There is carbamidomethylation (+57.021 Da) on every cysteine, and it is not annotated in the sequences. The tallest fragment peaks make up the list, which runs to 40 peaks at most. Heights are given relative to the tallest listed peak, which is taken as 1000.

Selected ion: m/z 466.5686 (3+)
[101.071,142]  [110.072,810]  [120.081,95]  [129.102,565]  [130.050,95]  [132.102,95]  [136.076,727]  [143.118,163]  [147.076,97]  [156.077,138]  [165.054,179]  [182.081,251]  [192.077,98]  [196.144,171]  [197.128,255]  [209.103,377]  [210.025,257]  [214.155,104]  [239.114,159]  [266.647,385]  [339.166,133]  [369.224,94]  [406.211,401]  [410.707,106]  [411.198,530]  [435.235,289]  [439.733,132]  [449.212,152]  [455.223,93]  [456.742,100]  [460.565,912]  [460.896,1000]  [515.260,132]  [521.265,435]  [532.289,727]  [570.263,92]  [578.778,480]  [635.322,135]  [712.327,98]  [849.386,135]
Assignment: QLDERSHPPRY
Confidence: very high, 99%
Formula: C60H92N20O19
Matched intensity: 62%
Bond coverage: 7 of 10
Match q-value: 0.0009
Source protein: Tricarboxylate transport protein, mitochondrial (SLC25A1, P53007)
Measured neutral mass: 1396.684 Da
Fragment matches:
a1+	101.071
imm. H	110.072
imm. Y	136.076
y1+	182.081
a2+	214.155
y4++	266.647
b3-H2O+	339.166
y3+	435.235
y7++	456.742
prec-H2O+++	460.565
prec-NH3+++	460.896
y4-NH3+	515.260
y8++	521.265
y4+	532.289
y9-NH3++	570.263
y9++	578.778
y10++	635.322
b6-NH3+	712.327
b7-NH3+	849.386

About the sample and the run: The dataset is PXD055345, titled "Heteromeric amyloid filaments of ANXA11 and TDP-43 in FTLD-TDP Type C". The sample originates from Homo sapiens. The digest was prepared with chymotrypsin. Acquisition: HCD on Q Exactive Plus.